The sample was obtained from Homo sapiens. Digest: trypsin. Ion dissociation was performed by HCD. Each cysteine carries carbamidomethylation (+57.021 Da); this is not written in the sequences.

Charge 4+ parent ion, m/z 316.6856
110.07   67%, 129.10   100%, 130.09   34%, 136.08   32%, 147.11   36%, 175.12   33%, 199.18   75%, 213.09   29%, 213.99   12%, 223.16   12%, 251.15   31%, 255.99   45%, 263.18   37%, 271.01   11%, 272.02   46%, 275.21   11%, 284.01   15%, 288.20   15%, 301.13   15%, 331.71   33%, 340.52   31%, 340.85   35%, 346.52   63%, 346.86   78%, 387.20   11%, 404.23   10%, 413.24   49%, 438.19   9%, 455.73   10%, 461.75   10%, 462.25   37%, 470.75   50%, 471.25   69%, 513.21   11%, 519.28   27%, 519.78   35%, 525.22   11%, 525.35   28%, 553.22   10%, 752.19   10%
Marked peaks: 147.11 [y1], 275.21 [y2], 525.35 [y4], 263.18 [y4^2], 331.71 [y5^2], 413.24 [y6^2], 470.75 [y7^2], 519.28 [y8^2], 346.52 [y8^3], 129.10 [y1-H2O], 130.09 [y1-NH3], 462.25 [y7-NH3^2], 199.18 [a2], 213.09 [internal-PN[Deamidated]], 223.16 [internal-HL-CO], 251.15 [internal-HL], 301.13 [internal-YH], 438.19 [internal-YHH], 513.21 [internal-PN[Deamidated]YH], 553.22 [internal-N[Deamidated]YHH], 110.07 [Imm-H], 136.08 [Imm-Y], 346.86 [y8^3+i], 519.78 [y8^2+i]
Proposed peptide: ILPN[Deamidated]YHHLKK
Certainty: 0.99
Modifications: deamidation on N4
Molecular formula: C60H94N16O14
Calculated mass: 1262.7135 Da
Error: -0.2 ppm
Explained intensity: 71%
Protein's organism: Homo sapiens